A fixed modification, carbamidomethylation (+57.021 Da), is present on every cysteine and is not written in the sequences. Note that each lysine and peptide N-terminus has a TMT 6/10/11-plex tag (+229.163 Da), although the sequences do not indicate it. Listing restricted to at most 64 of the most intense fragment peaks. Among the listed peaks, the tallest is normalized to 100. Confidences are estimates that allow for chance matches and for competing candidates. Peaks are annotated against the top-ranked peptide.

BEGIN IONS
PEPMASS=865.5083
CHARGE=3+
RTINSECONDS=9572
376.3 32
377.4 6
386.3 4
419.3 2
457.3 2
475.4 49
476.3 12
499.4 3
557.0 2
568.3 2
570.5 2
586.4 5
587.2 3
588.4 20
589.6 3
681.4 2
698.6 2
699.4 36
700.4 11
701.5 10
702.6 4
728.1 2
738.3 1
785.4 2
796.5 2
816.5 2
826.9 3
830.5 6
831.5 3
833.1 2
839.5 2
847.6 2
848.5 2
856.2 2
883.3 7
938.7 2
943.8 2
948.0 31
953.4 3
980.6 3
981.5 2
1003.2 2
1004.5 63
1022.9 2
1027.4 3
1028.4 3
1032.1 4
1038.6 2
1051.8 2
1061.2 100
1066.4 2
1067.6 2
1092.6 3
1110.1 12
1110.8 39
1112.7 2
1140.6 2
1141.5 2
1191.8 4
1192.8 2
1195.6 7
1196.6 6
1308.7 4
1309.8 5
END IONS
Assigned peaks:
y1 +K: 376.3
y2 +V: 475.4
y3 +I: 588.4
y5 +EL: 830.5
b2 +GV: 386.3
b3 +L: 499.4
b4 +S: 586.4
b5 +L: 699.4
b6 +P: 796.5
b9 +APQ: 1092.6
b10 +V: 1191.8
b16(2+): 948.0
b17(2+) +L: 1004.5
b19(2+) +IV: 1110.1
y2-18: 457.3
y3-18: 570.5
b5-18: 681.4
b16-18(2+): 938.7
a7: 839.5
y1+i: 377.4
y2+i: 476.3
b4+i: 587.2
y3+i: 589.6
b5+i: 700.4
y5+i: 831.5
b10+i: 1192.8
Top hit: GVLSLPAPQVSDEELELIVK
Probability correct: 0.99
Not ruled out: none
Modifications: only the fixed ones
Molecular formula: C112[13C]8H202N24[15N]2O36
Calculated mass: 2593.4984 Da
Precursor mass error: +1.8 ppm
Explained intensity: 57%
Backbone bonds with an ion: 12 of 19
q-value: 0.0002
Measured neutral mass: 2593.503 Da
Order not shown by the fragments: G1-V2, A7-Q9, S11-L15

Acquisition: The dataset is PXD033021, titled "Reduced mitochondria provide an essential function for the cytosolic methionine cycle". The sample was sourced from Paratrimastix pyriformis. Conditions of this sample: material: cells; tmt channels: differential centrifugation subcellular fractions (LOPIT). The digestion used trypsin. Tandem mass spectra were obtained on Orbitrap Fusion by means of CID fragmentation. Fragment m/z values are accurate only to about 0.5.